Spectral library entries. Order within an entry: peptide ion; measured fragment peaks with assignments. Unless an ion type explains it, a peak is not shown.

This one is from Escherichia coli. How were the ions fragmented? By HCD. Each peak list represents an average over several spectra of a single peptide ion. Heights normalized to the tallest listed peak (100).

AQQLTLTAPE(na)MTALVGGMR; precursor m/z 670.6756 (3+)
1166.527: 15 (y11-NH3) | 1075.541: 29 (b10) | 1047.548: 21 (a10) |
935.477: 22 (y9) | 905.961: 71 (y17++) | 897.450: 21 (y17-NH3++) |
896.958: 14 (y17-H2O++) | 841.933: 47 (y16++) | 804.439: 41 (y8) |
785.390: 59 (y15++) | 734.868: 21 (y14++) | 703.393: 51 (y7) |
678.325: 16 (y13++) | 632.356: 57 (y6) | 627.803: 15 (y12++) |
519.271: 86 (y5) | 502.248: 12 (y5-NH3) | 420.202: 93 (y4) |
403.174: 22 (y4-NH3) | 328.163: 25 (b3) | 311.135: 13 (b3-NH3) |
289.134: 12 (y2-NH3) | 242.150: 15 (internal QL) | 214.155: 14 (internal QL-CO) |
200.103: 75 (b2) | 185.129: 14 (internal AL) | 183.077: 44 (b2-NH3) |
175.119: 100 (y1) | 173.092: 17 (internal TA) | 158.092: 17 (y1-NH3) |
157.133: 17 (internal AL-CO) | 155.081: 14 (internal TA-H2O) | 145.097: 15 (internal TA-CO) |
112.087: 12 (R-NH3 immonium) | 104.053: 28 (M immonium) | 101.071: 30 (Q immonium)
Assignment confidence: 99%